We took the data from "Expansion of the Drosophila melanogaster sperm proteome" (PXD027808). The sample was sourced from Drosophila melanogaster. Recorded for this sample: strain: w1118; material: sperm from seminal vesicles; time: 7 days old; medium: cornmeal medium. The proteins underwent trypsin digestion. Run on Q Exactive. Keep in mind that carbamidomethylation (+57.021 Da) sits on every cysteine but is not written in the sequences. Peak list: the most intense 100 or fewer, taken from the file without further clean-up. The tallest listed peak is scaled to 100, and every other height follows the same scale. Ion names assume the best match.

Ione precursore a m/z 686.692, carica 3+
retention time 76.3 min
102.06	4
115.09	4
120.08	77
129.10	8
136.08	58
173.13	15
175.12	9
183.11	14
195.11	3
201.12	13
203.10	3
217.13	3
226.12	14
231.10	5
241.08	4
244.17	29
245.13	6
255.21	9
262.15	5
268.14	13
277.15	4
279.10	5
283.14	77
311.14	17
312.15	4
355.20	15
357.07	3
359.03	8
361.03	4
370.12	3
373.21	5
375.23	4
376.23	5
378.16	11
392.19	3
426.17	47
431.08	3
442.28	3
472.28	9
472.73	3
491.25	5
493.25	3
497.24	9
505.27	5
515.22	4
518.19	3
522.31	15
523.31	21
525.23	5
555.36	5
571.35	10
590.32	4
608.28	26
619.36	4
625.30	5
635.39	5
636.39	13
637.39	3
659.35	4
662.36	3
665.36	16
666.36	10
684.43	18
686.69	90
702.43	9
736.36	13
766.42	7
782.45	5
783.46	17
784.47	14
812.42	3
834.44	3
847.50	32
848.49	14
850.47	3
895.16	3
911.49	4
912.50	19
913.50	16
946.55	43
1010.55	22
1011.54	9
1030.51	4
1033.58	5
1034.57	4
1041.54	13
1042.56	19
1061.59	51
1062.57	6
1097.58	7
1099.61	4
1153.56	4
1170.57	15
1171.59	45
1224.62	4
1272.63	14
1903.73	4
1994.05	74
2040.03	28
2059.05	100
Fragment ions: 175.12 is y1; 619.36 is y5; 766.42 is y6; 1010.55 is y8; 1097.58 is y9; 268.14 is b2; 493.25 is b4; 608.28 is b5; 736.36 is b6; 812.42 is b14++; 442.28 is y4-CH4SO; 245.13 is y4-NH3++; 555.36 is y5-CH4SO; 702.43 is y6-CH4SO; 1033.58 is y9-CH4SO; 472.73 is b8-NH3++; 1030.51 is b9-H2O; 665.36 is prec-CH4SO+++; 686.69 is prec+++; 120.08 is F immonium
Candidate peptides: {"[-17.0265]-QRPQDKPQSPFFLAM[+15.9949]LR": "firm"}
Monoisotopic mass: 2057.0517 Da
Share of listed intensity explained: 22%
Source protein: Dynein heavy chain at 16F (Dhc16F, Q9VWZ3)
Position in protein: 447-463
Species: Drosophila melanogaster
Precursor neutral mass: 2057.054 Da
Probable second peptide in the scan: FYDVYLVVEPK (2+, m/z 686.36): 244.17 is y2; 311.14 is b2; 373.21 is y3; 426.17 is b3; 472.28 is y4; 525.23 is b4; 571.35 is y5; 684.43 is y6; 847.50 is y7; 946.55 is y8; 1061.59 is y9